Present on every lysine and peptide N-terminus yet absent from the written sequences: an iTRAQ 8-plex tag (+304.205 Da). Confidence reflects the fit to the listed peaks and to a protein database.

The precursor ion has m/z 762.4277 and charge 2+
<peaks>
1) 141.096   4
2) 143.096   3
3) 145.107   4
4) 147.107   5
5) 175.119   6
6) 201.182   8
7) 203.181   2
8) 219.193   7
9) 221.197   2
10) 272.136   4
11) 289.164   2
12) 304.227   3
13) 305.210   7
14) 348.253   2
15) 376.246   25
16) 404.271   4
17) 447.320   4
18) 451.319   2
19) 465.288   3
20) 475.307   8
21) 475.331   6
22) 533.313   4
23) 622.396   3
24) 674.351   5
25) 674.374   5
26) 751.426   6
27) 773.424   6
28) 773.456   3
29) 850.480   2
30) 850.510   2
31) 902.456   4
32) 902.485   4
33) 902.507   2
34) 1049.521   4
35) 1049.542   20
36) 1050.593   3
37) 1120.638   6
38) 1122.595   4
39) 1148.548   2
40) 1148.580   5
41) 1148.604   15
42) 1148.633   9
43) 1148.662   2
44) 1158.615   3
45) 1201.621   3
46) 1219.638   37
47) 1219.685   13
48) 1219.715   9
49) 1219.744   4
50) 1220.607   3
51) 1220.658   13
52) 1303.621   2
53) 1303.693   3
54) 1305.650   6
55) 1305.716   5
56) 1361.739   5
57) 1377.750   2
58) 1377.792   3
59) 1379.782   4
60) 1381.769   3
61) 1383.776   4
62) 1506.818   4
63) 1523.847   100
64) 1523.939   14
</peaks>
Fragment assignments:
ion	m/z
y1 +R	175.119
y2 +N	289.164
y6	674.351
y7 +V	773.424
y8 +E	902.456
y9 +F	1049.542
y10 +V	1148.604
b1 +A	376.246
b3 +VF	622.396
b4 +E	751.426
b5 +V	850.510
b8 +SNA	1122.595
y2-NH3	272.136
a1	348.253
a2	447.320
parent	1523.847
cleaved tag	305.210
Match: AVFEVSNAINR
Reliability: 0.99
Molecular formula: C60[13C]7H110N19[15N]O20
Precursor error: -0.1 ppm
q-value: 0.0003
Observed mass: 1522.841 Da
Stretches of unproven order: S6-A8

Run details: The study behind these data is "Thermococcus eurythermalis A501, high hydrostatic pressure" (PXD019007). Organism: Thermococcus eurythermalis. Experimental condition: strain: A501; material: cells; medium: Thermococcales rich medium; genome: CP008887-CP008888. The peptides result from digestion with trypsin. MS/MS acquired on TripleTOF 5600.